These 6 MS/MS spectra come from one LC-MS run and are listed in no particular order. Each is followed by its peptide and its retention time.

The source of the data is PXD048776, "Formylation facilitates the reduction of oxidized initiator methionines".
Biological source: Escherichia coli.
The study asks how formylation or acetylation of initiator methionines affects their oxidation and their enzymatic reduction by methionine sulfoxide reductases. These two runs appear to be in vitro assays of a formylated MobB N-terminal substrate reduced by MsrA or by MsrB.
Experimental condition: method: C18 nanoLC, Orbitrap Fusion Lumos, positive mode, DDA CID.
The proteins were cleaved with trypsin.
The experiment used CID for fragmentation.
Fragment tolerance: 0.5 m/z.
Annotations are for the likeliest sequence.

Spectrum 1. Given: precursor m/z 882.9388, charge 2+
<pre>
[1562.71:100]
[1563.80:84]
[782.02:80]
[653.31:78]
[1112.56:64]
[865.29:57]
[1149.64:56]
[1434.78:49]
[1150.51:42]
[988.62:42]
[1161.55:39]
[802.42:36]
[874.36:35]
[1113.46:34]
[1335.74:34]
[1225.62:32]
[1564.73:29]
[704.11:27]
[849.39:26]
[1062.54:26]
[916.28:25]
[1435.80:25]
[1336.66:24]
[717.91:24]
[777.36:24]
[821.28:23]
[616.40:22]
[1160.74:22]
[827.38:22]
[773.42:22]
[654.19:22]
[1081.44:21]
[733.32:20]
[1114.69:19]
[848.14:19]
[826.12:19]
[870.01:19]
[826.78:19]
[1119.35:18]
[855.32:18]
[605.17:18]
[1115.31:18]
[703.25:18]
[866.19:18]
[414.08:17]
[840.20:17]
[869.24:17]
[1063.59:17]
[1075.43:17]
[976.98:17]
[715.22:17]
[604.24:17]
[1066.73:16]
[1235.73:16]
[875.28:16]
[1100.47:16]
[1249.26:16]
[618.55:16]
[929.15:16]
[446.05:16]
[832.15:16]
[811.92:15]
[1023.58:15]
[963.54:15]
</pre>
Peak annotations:
616.40,y5
802.42,y6 +W
916.28,y7 +N
1112.56,y9 +PV
1225.62,y10 +L
653.31,b6
849.39,b8 +PV
963.54,b9 +N
1149.64,b10 +W
1335.74,b11 +W
1434.78,b12 +V
1562.71,b13 +Q
782.02,b13²⁺
874.36,prec-H2O²⁺
654.19,b6 isotope
1113.46,y9 isotope
1150.51,b10 isotope
1336.66,b11 isotope
1435.80,b12 isotope
1563.80,b13 isotope
Call: HSVSELPVNWWVQPS (secure, 99%)
Eluted at 90.3 min

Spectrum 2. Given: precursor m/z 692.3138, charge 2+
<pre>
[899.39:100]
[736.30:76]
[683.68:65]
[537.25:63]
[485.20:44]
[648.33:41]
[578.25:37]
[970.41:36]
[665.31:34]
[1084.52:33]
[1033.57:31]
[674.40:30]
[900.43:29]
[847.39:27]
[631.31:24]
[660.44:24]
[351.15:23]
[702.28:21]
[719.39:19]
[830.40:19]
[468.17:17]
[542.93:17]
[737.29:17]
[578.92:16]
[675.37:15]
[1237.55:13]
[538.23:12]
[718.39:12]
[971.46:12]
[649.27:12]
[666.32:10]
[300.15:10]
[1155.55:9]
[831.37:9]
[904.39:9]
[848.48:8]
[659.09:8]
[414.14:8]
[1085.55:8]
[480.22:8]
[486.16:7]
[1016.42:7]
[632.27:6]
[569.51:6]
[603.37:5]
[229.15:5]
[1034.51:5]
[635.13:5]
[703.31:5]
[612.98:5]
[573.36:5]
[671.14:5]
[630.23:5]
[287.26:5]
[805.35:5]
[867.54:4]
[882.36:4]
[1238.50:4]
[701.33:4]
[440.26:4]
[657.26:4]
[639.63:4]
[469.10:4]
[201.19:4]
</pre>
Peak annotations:
351.15,y3 +GM[Oxidation]K
480.22,y4 +E
537.25,y5 +G
665.31,y6 +Q
736.30,y7 +A
899.39,y8 +Y
970.41,y9 +A
1084.52,y10 +N
542.93,y10²⁺
1155.55,y11 +A
578.25,y11²⁺
229.15,b2 +DL
300.15,b3 +A
414.14,b4 +N
485.20,b5 +A
648.33,b6 +Y
719.39,b7 +A
847.39,b8 +Q
904.39,b9 +G
1033.57,b10 +E
1237.55,b12 +GM[Oxidation]
718.39,y7-H2O
882.36,y8-NH3
468.17,b5-NH3
630.23,b6-H2O
631.31,b6-NH3
701.33,b7-H2O
702.28,b7-NH3
830.40,b8-NH3
1016.42,b10-NH3
201.19,a2
683.68,prec-H2O²⁺
469.10,b5-NH3 isotope
486.16,b5 isotope
538.23,y5 isotope
632.27,b6-NH3 isotope
649.27,b6 isotope
666.32,y6 isotope
703.31,b7-NH3 isotope
737.29,y7 isotope
831.37,b8-NH3 isotope
848.48,b8 isotope
900.43,y8 isotope
971.46,y9 isotope
1034.51,b10 isotope
1085.55,y10 isotope
1238.50,b12 isotope
Call: DLANAYAQGEGM[Oxidation]K (secure, 99%)
Eluted at 35.7 min

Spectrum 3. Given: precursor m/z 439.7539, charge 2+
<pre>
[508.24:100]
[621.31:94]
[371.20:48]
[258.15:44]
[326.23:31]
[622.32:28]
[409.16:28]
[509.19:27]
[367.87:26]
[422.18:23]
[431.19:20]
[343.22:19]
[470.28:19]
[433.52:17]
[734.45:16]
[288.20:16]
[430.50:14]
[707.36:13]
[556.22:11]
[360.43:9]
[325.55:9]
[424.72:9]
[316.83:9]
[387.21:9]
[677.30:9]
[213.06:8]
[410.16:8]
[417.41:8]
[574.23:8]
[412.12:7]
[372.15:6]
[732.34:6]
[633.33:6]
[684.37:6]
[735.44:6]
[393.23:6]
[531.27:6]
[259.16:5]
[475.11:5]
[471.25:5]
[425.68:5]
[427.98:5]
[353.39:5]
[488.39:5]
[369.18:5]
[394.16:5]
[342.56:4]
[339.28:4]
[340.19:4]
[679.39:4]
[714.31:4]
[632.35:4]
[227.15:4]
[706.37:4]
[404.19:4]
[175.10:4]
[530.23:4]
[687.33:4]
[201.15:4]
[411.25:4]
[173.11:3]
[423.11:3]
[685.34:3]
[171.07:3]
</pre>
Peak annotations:
409.16,y3 +M[Dioxidation]VK
508.24,y4 +V
621.31,y5 +L
734.45,y6 +L
367.87,y6²⁺
258.15,b3 +SGL
371.20,b4 +L
470.28,b5 +V
633.33,b6 +M[Dioxidation]
732.34,b7 +V
714.31,b7-H2O
343.22,a4
372.15,b4 isotope
410.16,y3 isotope
471.25,b5 isotope
509.19,y4 isotope
622.32,y5 isotope
735.44,y6 isotope
Call: SGLLVM[Dioxidation]VK (probable, 90%)
Eluted at 51.7 min

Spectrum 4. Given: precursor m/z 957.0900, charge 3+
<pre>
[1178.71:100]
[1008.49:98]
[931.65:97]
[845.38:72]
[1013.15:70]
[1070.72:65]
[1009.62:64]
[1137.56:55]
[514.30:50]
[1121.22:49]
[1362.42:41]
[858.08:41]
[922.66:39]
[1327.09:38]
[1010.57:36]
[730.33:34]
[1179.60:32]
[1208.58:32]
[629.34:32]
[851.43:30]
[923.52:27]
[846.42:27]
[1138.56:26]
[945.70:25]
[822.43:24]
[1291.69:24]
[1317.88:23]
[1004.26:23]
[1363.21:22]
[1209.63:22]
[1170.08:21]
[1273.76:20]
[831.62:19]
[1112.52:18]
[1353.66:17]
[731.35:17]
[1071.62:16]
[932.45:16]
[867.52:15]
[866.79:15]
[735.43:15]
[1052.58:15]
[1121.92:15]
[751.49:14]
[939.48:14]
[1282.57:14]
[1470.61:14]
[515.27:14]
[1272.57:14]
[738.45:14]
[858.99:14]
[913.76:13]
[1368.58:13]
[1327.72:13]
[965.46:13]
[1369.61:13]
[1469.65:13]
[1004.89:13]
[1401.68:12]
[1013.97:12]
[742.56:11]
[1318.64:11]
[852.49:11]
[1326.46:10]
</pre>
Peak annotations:
514.30,y5
629.34,y6 +D
730.33,y7 +T
845.38,y8 +D
1008.49,y9 +Y
1137.56,y10 +E
1208.58,y11 +A
1368.58,y12 +C[Carbamidomethyl]
1469.65,y13 +T
735.43,y13²⁺
738.45,b7
851.43,b8 +I
965.46,b9 +N
1052.58,b10 +S
1272.57,b12 +GY
751.49,b14²⁺ +QT
831.62,b15²⁺ +C[Carbamidomethyl]
866.79,b16²⁺ +A
931.65,b17²⁺ +E
1013.15,b18²⁺ +Y
1070.72,b19²⁺ +D
1121.22,b20²⁺ +T
1178.71,b21²⁺ +D
1326.46,b24²⁺ +PQA
1362.42,b25²⁺ +A
742.56,b14-H2O²⁺
822.43,b15-H2O²⁺
858.08,b16-H2O²⁺
922.66,b17-H2O²⁺
515.27,y5 isotope
731.35,y7 isotope
846.42,y8 isotope
852.49,b8 isotope
1009.62,y9 isotope
1138.56,y10 isotope
1209.63,y11 isotope
1369.61,y12 isotope
1470.61,y13 isotope
Call: LDDTGHVINSGYQTC[Carbamidomethyl]AEYDTDPQAAK (secure, 99%)
Eluted at 46.4 min

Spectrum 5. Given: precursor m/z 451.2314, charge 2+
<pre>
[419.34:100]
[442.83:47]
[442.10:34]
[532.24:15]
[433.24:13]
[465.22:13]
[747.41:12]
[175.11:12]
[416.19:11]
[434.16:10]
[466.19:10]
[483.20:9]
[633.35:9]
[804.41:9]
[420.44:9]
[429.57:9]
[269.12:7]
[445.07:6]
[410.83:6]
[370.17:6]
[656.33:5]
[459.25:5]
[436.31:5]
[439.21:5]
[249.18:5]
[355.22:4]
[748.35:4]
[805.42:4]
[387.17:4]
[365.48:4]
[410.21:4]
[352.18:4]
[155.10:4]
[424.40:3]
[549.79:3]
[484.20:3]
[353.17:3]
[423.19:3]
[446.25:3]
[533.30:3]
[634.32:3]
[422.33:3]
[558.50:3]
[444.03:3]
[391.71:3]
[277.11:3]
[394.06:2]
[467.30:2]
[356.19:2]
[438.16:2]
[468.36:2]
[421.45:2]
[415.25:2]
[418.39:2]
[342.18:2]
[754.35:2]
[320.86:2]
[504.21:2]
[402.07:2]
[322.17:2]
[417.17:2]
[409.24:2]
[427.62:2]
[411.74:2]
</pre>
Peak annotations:
175.11,y1 +R
322.17,y2 +M[Oxidation]
419.34,y3 +P
532.24,y4 +L
633.35,y5 +T
747.41,y6 +N
804.41,y7 +G
155.10,b2 +PG
269.12,b3 +N
370.17,b4 +T
483.20,b5 +L
352.18,b4-H2O
465.22,b5-H2O
342.18,a4
442.10,prec-H2O²⁺
420.44,y3 isotope
484.20,b5 isotope
533.30,y4 isotope
634.32,y5 isotope
748.35,y6 isotope
805.42,y7 isotope
Call: PGNTLPM[Oxidation]R (secure, 99%)
Eluted at 22.5 min

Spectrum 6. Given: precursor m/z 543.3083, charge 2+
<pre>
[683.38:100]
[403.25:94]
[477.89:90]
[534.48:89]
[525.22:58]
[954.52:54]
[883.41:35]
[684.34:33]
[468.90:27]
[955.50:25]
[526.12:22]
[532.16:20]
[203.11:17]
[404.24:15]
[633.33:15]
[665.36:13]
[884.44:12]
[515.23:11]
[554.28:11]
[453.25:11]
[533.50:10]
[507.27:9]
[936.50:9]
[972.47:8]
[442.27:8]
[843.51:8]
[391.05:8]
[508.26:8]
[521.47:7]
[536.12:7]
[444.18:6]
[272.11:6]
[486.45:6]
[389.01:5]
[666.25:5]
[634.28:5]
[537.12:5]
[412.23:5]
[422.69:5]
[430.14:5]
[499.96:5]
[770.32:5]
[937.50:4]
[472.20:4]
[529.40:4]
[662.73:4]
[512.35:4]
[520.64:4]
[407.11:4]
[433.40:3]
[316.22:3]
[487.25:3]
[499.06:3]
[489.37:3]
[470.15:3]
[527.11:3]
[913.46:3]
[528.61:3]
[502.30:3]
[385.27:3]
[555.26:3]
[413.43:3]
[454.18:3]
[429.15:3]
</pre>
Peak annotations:
203.11,y2 +AL
316.22,y3 +L
403.25,y4 +S
532.16,y5 +E
633.33,y6 +T
843.51,y8 +PL
453.25,b4
554.28,b5 +T
683.38,b6 +E
770.32,b7 +S
883.41,b8 +L
954.52,b9 +A
385.27,y4-H2O
665.36,b6-H2O
936.50,b9-H2O
534.48,prec-H2O²⁺
404.24,y4 isotope
454.18,b4 isotope
555.26,b5 isotope
634.28,y6 isotope
666.25,b6-H2O isotope
684.34,b6 isotope
884.44,b8 isotope
937.50,b9-H2O isotope
955.50,b9 isotope
Call: ELPLTESLAL (secure, 99%)
Eluted at 96.5 min